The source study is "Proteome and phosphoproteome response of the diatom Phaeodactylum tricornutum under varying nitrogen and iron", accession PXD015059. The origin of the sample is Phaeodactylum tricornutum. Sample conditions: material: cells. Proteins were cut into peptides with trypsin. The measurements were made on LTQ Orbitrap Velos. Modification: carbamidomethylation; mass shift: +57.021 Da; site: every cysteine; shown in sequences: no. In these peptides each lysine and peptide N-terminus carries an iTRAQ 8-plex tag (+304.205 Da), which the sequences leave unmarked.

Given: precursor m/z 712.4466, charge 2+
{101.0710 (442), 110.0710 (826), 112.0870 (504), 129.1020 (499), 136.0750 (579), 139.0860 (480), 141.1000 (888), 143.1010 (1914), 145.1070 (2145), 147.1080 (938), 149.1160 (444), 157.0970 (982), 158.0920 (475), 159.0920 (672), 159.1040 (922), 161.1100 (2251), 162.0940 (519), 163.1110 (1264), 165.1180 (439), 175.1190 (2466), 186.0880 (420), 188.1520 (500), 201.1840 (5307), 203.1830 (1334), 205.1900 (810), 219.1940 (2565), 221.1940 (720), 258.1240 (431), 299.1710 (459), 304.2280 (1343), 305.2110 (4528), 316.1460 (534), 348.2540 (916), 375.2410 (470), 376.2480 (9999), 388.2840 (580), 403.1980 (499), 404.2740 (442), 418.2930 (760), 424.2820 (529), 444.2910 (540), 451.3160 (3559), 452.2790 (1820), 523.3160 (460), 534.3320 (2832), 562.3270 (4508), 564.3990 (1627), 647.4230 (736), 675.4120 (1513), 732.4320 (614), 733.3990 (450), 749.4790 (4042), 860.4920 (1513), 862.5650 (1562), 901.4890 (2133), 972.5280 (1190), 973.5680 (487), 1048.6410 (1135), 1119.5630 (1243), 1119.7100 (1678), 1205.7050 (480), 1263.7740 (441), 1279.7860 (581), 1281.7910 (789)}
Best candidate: AWIGQLK
Conf.: 0.99
Modifications: only the fixed ones; Formula: C53[13C]14H110N16[15N]2O15; Calculated mass: 1422.8808 Da; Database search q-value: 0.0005; Species: Phaeodactylum tricornutum; Precursor neutral mass: 1422.879 Da
Labelled peaks:
101.0710,imm. Q
158.0920,int GQ-CO
159.0920,imm. W
186.0880,int GQ
299.1710,int IGQ
305.2110,cleaved tag
348.2540,a1
375.2410,y4++
376.2480,b1
451.3160,y1
534.3320,a2
562.3270,b2
564.3990,y2
675.4120,b3
732.4320,b4
749.4790,y4
860.4920,b5
862.5650,y5
973.5680,b6
1048.6410,y6